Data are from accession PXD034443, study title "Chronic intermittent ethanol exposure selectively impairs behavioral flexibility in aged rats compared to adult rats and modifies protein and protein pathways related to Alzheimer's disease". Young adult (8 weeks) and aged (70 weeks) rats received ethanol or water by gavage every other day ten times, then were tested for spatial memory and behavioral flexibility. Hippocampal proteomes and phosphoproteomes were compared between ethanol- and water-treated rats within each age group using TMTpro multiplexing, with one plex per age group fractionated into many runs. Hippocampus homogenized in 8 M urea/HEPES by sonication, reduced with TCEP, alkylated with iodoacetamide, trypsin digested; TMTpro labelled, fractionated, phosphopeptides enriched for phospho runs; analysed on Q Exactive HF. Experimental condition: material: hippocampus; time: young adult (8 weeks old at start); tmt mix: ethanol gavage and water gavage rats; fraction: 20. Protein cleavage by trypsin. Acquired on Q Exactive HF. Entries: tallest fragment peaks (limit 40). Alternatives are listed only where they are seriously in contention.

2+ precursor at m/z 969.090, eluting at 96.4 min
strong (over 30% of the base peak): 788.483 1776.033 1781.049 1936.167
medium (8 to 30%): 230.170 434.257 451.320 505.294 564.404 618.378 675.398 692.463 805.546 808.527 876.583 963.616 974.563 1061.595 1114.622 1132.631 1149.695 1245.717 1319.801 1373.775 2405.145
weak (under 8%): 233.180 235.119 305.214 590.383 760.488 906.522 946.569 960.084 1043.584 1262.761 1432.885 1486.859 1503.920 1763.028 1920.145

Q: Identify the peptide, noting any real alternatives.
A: [TMTpro]-EALGLWSALQLK[TMTpro] (0.99)

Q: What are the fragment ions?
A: 451.320 is y1+, 564.404 is y2+, 692.463 is y3+, 805.546 is y4+, 876.583 is y5+, 963.616 is y6+, 1149.695 is y7+, 1319.801 is y9+, 1432.885 is y10+, 1503.920 is y11+, 434.257 is b1+, 505.294 is b2+, 618.378 is b3+, 675.398 is b4+, 788.483 is b5+, 974.563 is b6+, 1061.595 is b7+, 1132.631 is b8+, 1245.717 is b9+, 1373.775 is b10+, 1486.859 is b11+, 1043.584 is b7-H2O+, 1114.622 is b8-H2O+, 590.383 is a3+, 760.488 is a5+, 946.569 is a6+, 960.084 is p-H2O++, 305.214 is intact tag

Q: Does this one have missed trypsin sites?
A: The peptide contains none.